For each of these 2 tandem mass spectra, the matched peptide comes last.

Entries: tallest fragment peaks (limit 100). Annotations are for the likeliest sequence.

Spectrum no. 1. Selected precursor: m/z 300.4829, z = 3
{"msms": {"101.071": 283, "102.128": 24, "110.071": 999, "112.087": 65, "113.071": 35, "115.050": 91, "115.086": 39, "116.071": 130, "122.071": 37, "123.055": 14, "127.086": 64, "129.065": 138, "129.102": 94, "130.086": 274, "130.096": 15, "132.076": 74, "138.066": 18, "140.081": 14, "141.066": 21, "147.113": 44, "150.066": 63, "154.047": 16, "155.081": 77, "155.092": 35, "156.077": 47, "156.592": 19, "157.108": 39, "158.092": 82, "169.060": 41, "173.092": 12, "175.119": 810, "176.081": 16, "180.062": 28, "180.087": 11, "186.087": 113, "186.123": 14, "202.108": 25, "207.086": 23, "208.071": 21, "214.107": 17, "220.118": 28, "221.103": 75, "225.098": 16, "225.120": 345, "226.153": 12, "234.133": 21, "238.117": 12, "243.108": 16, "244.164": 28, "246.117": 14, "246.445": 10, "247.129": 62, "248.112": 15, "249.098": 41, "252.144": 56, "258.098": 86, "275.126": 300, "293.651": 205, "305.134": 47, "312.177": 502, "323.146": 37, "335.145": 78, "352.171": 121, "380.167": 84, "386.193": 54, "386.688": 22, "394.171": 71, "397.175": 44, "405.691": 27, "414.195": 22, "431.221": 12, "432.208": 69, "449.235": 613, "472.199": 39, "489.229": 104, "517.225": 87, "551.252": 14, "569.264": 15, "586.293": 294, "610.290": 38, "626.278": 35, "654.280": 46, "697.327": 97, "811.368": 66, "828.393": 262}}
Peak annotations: 175.119 [y1] | 312.177 [y2] | 156.592 [y2^2] | 449.235 [y3] | 225.120 [y3^2] | 586.293 [y4] | 293.651 [y4^2] | 386.193 [y6^2] | 828.393 [y7] | 129.065 [b2] | 186.087 [b3] | 157.108 [y1-H2O] | 432.208 [y3-NH3] | 569.264 [y4-NH3] | 697.327 [y5-NH3] | 811.368 [y7-NH3] | 101.071 [a2] | 158.092 [a3] | 115.050 [int GG] | 243.108 [int GGQ] | 247.129 [int HH-CO] | 275.126 [int HH] | 323.146 [int GQH] | 380.167 [int GGQH] | 110.071 [immonium H] | 112.087 [immonium R-NH3]
Candidate: AGGQHHHR - almost certain, 99%
Mass error: -0.2 ppm
Share of listed intensity explained: 69%
Bonds covered: 7 of 7
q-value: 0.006

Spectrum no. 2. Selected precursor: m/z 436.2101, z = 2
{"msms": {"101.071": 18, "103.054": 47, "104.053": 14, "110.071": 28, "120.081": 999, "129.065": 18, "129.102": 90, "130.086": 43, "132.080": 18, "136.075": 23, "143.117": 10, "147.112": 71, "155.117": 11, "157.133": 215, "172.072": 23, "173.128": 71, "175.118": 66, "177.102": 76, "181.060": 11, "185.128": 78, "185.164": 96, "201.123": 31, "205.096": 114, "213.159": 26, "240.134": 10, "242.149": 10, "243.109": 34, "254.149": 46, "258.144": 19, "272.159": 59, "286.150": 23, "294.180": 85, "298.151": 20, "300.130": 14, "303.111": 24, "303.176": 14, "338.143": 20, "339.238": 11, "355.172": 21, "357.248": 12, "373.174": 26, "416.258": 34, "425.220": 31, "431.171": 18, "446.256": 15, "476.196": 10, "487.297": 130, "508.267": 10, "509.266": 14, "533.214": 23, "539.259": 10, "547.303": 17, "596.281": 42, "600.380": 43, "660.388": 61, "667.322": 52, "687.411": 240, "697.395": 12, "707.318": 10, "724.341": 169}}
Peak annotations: 147.112 [y1] | 294.180 [y2] | 425.220 [y3] | 539.259 [y4] | 596.281 [y5] | 667.322 [y6] | 724.341 [y7] | 205.096 [b2] | 129.102 [y1-H2O] | 130.086 [y1-NH3] | 707.318 [y7-NH3] | 177.102 [a2] | 101.071 [int GA-CO] | 129.065 [int GA] | 172.072 [int GN] | 243.109 [int AGN] | 300.130 [int GAGN] | 303.111 [int GNM] | 104.053 [immonium M] | 120.081 [immonium F]
Candidate: FGAGNMFK - almost certain, 99%
Mass error: -0.2 ppm
Share of listed intensity explained: 54%
Bonds covered: 7 of 7
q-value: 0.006

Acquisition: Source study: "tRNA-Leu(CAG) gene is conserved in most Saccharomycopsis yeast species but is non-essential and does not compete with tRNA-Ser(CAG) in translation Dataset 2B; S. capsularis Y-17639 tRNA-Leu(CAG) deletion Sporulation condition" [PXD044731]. The sample under study is from Saccharomycopsis capsularis. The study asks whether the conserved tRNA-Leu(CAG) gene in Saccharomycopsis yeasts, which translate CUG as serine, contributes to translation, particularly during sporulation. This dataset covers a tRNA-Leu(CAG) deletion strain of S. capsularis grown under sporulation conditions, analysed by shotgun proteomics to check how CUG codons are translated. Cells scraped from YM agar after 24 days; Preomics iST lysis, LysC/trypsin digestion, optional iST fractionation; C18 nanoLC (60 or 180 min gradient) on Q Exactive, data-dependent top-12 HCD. The sample: strain: NRRL Y-17639; genotype: tRNA-Leu(CAG) deletion; material: cells; treatment: sporulation condition; medium: YM agar; time: 24 days at 25 °C. Protein digestion was performed with trypsin. Analysis was carried out on Q Exactive. Where isotope peaks gave a fragment's charge, it was converted to its singly charged m/z.